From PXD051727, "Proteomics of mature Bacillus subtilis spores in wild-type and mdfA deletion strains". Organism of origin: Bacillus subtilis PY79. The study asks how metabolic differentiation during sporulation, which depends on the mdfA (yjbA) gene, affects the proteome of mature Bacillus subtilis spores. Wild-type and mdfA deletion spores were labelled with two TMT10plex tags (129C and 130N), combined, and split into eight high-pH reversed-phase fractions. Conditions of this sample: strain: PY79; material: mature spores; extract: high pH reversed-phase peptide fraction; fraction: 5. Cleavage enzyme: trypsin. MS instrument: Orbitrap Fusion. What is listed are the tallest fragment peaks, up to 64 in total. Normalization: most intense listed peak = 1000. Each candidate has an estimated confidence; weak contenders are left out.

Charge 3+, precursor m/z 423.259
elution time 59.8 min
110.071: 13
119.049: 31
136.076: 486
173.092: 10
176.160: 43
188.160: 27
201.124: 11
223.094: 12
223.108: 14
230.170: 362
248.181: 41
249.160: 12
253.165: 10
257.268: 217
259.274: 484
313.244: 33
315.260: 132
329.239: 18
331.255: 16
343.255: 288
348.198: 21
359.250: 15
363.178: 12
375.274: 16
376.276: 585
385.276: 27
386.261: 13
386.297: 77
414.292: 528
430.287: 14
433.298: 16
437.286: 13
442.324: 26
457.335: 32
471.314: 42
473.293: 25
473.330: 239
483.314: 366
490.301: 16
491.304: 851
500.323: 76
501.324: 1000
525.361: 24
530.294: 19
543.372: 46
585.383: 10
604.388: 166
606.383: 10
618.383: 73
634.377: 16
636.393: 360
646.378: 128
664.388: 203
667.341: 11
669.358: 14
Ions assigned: 376.276 = y1+ +K[TMT6plex] | 491.304 = y2+ +D | 604.388 = y3+ +L | 343.255 = b1+ +[TMT6plex]-L | 414.292 = b2+ +A | 501.324 = b3+ +S | 664.388 = b4+ +Y | 359.250 = y1-NH3+ | 473.293 = y2-H2O+ | 483.314 = b3-H2O+ | 646.378 = b4-H2O+ | 315.260 = a1+ | 386.297 = a2+ | 473.330 = a3+ | 636.393 = a4+ | 136.076 = imm Y | 230.170 = whole tag
Best candidate: [TMT6plex]-LASYLDK[TMT6plex] (confidence 0.99)
Modified residues: a TMT 6/10/11-plex tag on the N-terminus and a TMT 6/10/11-plex tag on K7
Monoisotopic mass: 1266.7589 Da
Share of listed intensity explained: 79%
Cleavages seen: 6 of 6
Observed mass: 1266.755 Da